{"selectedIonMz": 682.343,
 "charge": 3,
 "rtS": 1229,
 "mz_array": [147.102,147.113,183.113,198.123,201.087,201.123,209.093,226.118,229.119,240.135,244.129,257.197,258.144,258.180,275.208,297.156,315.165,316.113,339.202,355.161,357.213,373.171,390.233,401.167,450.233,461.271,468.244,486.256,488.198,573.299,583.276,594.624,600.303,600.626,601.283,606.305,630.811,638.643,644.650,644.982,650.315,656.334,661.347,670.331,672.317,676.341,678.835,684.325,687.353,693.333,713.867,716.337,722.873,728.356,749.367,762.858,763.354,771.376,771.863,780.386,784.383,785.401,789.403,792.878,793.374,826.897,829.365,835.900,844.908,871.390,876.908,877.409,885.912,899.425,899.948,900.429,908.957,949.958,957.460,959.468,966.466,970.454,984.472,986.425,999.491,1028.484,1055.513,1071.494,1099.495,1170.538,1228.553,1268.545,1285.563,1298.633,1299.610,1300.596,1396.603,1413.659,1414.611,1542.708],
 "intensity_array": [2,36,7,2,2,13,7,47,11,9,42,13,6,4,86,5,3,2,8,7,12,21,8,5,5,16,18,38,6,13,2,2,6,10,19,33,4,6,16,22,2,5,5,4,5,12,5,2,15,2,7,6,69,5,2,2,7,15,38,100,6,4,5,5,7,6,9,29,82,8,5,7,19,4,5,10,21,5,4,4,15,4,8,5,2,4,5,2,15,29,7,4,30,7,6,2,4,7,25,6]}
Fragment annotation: y1 +K (147.113), y2 +K (275.208), y3 +D (390.233), y4 +A (461.271), y6 +AE (661.347), y7 +Q (789.403), y10(2+) +RAE (573.299), y11(2+) +D (630.811), y12(2+) +L (687.353), y13(2+) +A (722.873), y14(2+) +N[Deamidated] (780.386), y15(2+) +E (844.908), y16(2+) +K (908.957), y16(3+) (606.305), y17(2+) +D (966.466), y17(3+) (644.650), b2 +LD (229.119), b3 +K (357.213), b4 +E (486.256), b5 +N[Deamidated] (601.283), b6 +A (672.317), b7 +L (785.401), b8 +D (900.429), b13(2+) (728.356), b14(2+) +E (792.878), b16(2+) +AD (885.912), b17(2+) +K (949.958), y2-18 (257.197), y2-17 (258.180), y12-17(2+) (678.835), y13-18(2+) (713.867), y14-18(2+) (771.376), y15-18(2+) (835.900), y16-18(2+) (899.948), y17-18(2+) (957.460), b3-18 (339.202), b4-18 (468.244), b5-18 (583.276), b12-17(2+) (684.325), b16-18(2+) (876.908), a2 (201.123), precursor-18(3+) (676.341), int AE (201.087), int KE-18 (240.135), int DK (244.129), int KE (258.144), int ADK (315.165), int EN[Deamidated]A (316.113), int DKE-18 (355.161), int DKE (373.171), int DKEN[Deamidated] (488.198), y17(3+) M+1 (644.982), b14(2+) M+1 (793.374), b16-18(2+) M+1 (877.409)
Sequences that fit:
* LDKEN[Deamidated]ALDRAEQAEADKK [50%]
* LDKEN[Deamidated]AIDRAEQAEADKK [50%]
Observed mass: 2044.007 Da

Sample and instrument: The sample analysed here came from Homo sapiens. Conditions of this sample: material: saphenous vein tissue; clinical group: varicose vein; extract: 0.5 M NaCl extract. Proteolysis: trypsin. Fragmentation by HCD.